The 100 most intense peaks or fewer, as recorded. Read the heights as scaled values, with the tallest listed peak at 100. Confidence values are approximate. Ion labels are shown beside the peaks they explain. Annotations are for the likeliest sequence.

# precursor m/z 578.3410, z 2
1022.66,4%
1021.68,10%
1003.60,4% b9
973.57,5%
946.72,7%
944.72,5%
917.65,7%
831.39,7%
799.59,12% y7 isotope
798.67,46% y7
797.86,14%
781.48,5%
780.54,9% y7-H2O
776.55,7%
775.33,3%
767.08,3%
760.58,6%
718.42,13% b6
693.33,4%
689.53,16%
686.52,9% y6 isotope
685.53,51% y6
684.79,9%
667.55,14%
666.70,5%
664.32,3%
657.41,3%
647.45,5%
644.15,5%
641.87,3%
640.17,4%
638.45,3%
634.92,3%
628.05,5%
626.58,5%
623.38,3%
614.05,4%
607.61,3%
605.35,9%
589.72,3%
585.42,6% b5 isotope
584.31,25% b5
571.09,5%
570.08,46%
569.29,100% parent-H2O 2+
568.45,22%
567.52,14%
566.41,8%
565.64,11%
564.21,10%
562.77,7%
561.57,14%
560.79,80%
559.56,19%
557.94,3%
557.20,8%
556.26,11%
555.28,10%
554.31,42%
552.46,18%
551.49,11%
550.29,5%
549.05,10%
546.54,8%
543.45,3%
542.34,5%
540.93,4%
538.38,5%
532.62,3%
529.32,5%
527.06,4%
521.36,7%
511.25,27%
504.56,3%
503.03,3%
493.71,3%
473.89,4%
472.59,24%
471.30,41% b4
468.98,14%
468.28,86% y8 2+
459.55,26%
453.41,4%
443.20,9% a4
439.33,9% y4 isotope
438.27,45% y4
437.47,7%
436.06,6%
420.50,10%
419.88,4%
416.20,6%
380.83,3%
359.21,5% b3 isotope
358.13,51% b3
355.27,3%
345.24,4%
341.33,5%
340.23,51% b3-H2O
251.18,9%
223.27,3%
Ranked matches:
1. GYHLLK(+6.02)PMGK(+6.02): high, 99%
Modified residues: a heavy SILAC label on K6 and a heavy SILAC label on K10 | Monoisotopic mass: 1154.6673 Da | Backbone bonds with an ion: 6 of 9 | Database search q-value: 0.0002 | Protein: Synaptic vesicle membrane protein VAT-1 homolog (Vat1, Q62465) | Protein positions: 285-294 | Protein's organism: Mus musculus | Neutral mass: 1154.667 Da | Order not fixed by the main ion series: G1-Y2, P7-G9

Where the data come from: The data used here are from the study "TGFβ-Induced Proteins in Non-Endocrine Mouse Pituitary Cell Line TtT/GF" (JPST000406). Organism of origin: Mus musculus. Sample conditions: strain: TtT/GF; material: cultured cells; silac mix: vehicle (light) and SB431542 TGFβ receptor I inhibitor (heavy); fraction: fraction 13. The protease used was trypsin. Source instrument: LTQ Orbitrap. The fragment scans are low resolution (about ±0.5 m/z).